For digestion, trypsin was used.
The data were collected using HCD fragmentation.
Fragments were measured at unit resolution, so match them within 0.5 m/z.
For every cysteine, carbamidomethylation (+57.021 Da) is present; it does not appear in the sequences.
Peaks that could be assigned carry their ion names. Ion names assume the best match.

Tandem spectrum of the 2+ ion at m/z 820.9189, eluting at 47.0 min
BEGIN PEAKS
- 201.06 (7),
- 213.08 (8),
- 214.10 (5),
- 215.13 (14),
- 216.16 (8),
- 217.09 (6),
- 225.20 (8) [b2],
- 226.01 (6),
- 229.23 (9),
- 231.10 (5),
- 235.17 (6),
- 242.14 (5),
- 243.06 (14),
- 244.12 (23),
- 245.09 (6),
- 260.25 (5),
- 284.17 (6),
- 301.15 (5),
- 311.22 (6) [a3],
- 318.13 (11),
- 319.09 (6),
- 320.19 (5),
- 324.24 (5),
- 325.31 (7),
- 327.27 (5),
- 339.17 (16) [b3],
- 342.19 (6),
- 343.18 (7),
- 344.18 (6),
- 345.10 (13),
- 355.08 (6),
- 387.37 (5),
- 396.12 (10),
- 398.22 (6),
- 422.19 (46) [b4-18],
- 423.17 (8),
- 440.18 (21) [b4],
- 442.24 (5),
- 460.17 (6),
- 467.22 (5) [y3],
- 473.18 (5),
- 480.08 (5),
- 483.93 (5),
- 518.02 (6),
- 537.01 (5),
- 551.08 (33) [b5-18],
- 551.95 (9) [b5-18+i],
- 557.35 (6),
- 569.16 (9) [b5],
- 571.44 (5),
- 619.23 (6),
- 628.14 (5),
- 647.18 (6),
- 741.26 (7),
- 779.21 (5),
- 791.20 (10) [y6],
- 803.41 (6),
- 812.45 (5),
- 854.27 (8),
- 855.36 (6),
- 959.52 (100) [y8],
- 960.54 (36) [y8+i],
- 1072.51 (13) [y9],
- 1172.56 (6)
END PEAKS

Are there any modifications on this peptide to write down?
Yes. Mods: cyclisation to pyroglutamate on the N-terminus.

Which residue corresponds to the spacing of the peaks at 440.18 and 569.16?
Difference 128.98, in line with glutamate (E) (residue mass 129.04).

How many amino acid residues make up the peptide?
Its length is 14 residues.

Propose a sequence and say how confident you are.
[Gln->pyro-Glu]-QLNTEIPAPVQYER - 99%

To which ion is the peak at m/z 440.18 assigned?
At m/z 440.18 the ion is b4, which denotes the first 4 residues (QLNT), charge 1+.

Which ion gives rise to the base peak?
m/z 959.52 is labelled y8, which refers to the last 8 residues (PAPVQYER), charge 1+.